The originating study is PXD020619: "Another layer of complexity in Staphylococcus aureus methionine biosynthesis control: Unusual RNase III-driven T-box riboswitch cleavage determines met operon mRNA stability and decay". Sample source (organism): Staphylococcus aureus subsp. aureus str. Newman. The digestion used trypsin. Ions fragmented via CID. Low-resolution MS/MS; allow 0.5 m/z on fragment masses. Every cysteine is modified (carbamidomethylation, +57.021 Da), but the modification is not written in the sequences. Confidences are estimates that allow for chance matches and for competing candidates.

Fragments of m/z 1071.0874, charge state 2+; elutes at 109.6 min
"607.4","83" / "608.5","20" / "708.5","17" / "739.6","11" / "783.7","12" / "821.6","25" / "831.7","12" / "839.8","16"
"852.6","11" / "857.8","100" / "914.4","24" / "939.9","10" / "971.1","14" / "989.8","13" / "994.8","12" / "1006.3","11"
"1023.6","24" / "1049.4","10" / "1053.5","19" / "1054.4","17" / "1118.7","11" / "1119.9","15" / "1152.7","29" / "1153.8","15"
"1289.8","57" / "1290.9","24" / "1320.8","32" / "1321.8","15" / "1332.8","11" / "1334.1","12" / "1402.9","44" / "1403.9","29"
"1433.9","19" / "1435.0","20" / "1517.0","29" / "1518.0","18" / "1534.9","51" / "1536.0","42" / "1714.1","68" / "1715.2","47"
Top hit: SLNIPTIIHESDLTPGLANK[Label:13C(6)15N(2)]
Reliability: 99%
Calculated mass: 2140.1619 Da; Mass error: -0.8 ppm; Share of listed intensity explained: 79%; Bonds covered: 10 of 19; Observed mass: 2140.160 Da; Order not shown by the fragments: S1-L2, P5-I7, S11-D12, P15-K20
Assigned peaks:
607.4	y6
708.5	y7
739.6	b7
821.6	y8
852.6	b8
857.8	y16(2+)
914.4	y17(2+)
971.1	y18(2+)
989.8	b9
1023.6	y10
1118.7	b10
1152.7	y11
1153.8	y11 13C
1289.8	y12
1290.9	y12 13C
1320.8	b12
1321.8	b12 13C
1402.9	y13
1403.9	y13 13C
1433.9	b13
1435.0	b13 13C
1534.9	b14
1536.0	b14 13C
1714.1	y16
1715.2	y16 13C